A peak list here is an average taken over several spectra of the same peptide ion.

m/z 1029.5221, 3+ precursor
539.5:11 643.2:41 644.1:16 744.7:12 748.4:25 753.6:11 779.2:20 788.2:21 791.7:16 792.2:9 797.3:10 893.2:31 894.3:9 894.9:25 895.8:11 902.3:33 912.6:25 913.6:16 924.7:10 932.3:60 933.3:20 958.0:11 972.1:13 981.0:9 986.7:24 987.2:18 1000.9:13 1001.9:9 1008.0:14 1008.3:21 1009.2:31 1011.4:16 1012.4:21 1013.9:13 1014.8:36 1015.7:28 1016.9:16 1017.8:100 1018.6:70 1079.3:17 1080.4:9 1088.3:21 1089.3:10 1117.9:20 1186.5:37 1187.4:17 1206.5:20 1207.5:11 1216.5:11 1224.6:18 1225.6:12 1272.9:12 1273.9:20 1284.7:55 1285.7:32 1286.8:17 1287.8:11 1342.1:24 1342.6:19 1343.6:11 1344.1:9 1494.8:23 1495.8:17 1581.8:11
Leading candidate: ESTSPTLHSFHPLASPLPC(+57.02)DFHLLNLR (confidence 90%)
Mods: carbamidomethylation on C19
Formula: C139H212N38O40S
Bonds covered: 10 of 26
Annotated peaks: {"y16++": 932.3, "y10": 1284.7, "y10++": 643.2, "y20++": 1186.5, "b17++": 902.3, "y10 isotope": 1285.7, "b17-H2O++": 893.2, "y7": 912.6, "y26+++": 986.7, "y23++": 1342.1, "y12": 1494.8, "b20++": 1088.3, "y19++": 1117.9, "b11-H2O": 1206.5, "b11": 1224.6, "y12 isotope": 1495.8, "y13++": 791.7, "y7 isotope": 913.6, "y17++": 1000.9, "b11 isotope": 1225.6, "y13": 1581.8, "b14++": 753.6, "b11-H2O isotope": 1207.5, "b15++": 797.3}

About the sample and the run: Sample from Rattus norvegicus. The method of fragmentation was CID. MS2 resolution: low (0.5 m/z tolerance).